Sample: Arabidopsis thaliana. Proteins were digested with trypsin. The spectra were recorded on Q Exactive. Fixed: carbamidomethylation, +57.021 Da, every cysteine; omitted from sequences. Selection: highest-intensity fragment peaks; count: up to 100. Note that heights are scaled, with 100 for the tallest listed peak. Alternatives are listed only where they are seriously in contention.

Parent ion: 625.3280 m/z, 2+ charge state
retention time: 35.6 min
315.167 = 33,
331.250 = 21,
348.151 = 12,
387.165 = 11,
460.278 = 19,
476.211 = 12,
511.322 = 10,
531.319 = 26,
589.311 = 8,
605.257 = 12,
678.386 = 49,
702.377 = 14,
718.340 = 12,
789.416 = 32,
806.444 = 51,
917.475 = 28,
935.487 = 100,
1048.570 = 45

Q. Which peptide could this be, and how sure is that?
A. NSLEQFAEIAK
Conf.: 99%

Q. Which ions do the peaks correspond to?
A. 315.167 = b3, 460.278 = y4, 531.319 = y5, 678.386 = y6, 789.416 = y7-NH3, 806.444 = y7, 917.475 = y8-H2O, 935.487 = y8, 1048.570 = y9